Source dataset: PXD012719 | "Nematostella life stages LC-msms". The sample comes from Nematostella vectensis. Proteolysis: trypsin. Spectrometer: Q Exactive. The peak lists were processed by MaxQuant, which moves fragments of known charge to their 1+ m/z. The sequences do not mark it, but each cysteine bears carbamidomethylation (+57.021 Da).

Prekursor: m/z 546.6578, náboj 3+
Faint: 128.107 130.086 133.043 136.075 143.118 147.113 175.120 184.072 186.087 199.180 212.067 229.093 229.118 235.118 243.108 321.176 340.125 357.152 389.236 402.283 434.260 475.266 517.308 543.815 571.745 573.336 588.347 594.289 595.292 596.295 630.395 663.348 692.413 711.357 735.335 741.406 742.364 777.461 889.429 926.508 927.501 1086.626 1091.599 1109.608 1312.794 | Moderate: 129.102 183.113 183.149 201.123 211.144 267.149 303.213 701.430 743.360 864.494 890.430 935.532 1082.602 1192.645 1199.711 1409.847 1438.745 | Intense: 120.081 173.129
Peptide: EVPLISNAILIGDKR
Chance of being right: 0.99
Other candidates: none found
Molecular formula: C73H128N20O22
Theoretical neutral mass: 1636.9512 Da
Precursor mass error: +0.2 ppm
Matched intensity: 20%
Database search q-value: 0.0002
Annotated peaks: y1+ = 175.120, a2+ = 201.123, b2+ = 229.118, y2+ = 303.213, y4+ = 475.266, y10++ = 543.815, y5+ = 588.347, y6+ = 701.430, y10+ = 1086.626, y11+ = 1199.711, y12+ = 1312.794, y13+ = 1409.847